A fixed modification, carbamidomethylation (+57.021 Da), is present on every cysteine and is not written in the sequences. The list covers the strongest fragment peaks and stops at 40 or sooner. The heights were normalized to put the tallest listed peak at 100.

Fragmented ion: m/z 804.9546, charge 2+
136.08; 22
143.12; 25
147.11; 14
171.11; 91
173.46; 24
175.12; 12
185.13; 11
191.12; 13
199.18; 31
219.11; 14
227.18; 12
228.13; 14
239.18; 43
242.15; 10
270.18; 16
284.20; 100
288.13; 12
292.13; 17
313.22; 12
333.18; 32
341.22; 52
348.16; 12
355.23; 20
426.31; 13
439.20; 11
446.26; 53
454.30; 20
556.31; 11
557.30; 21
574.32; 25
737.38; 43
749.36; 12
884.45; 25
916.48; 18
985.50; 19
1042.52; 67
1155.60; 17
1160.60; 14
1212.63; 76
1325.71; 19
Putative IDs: {"VAIIGLGTFYQLGEK": "99%"}
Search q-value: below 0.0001
Precursor neutral mass: 1607.895 Da
Assignments: 136.08 is Y immonium | 143.12 is a2 | 147.11 is y1 | 171.11 is b2 | 185.13 is int. AI | 199.18 is int. II-CO | 227.18 is int. II | 228.13 is int. GLG | 242.15 is int. QL | 284.20 is b3 | 292.13 is int. YQ | 333.18 is y3 | 341.22 is int. IGLG | 355.23 is int. AIIG | 426.31 is a5 | 439.20 is int. FYQ | 446.26 is y4 | 454.30 is b5 | 556.31 is y5-H2O | 557.30 is y5-NH3 | 574.32 is y5 | 737.38 is y6 | 884.45 is y7 | 985.50 is y8 | 1042.52 is y9 | 1155.60 is y10 | 1212.63 is y11 | 1325.71 is y12

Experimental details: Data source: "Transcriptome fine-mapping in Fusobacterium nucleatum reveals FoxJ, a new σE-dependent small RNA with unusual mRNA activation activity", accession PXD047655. Origin (species): Fusobacterium nucleatum subsp. nucleatum ATCC 23726. Sample conditions: strain: ATCC 23726; material: cells; genome: NZ_CP028109.1. The proteins were cleaved with trypsin. Instrument used: Orbitrap Fusion. Fragmentation used: HCD.